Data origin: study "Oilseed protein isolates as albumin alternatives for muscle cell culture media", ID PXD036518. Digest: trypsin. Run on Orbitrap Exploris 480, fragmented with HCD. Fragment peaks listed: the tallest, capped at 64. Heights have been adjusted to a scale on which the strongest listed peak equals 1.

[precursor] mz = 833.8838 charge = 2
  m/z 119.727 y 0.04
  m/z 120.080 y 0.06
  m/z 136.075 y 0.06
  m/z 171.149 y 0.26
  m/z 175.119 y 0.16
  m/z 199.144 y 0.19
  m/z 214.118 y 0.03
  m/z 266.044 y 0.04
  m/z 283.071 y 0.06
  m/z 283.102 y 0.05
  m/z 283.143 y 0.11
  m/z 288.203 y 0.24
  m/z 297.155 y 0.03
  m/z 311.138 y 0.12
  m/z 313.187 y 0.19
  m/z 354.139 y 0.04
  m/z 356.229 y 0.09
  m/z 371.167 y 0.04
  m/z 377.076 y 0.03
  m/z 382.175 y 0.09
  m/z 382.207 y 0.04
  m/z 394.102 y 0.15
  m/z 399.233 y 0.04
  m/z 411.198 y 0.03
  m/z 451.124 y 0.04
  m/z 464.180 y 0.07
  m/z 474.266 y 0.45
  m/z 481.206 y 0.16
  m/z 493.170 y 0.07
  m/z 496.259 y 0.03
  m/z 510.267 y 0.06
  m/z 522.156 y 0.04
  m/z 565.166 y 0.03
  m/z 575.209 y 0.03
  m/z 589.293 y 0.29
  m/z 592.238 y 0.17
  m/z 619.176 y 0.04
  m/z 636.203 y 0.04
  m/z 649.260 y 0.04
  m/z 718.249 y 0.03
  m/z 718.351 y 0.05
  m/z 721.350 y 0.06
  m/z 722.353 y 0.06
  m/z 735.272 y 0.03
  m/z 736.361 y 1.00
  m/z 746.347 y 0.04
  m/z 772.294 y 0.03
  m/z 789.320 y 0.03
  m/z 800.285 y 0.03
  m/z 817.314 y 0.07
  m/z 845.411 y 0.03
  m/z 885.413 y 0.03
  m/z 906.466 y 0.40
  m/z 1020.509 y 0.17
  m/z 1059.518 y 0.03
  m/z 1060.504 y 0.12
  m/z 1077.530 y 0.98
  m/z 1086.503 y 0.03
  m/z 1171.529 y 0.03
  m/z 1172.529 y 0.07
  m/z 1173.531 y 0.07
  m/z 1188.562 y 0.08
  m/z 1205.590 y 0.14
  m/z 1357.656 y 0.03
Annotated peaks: no assignments
Assignment: no reliable match
Measured neutral mass: 1665.753 Da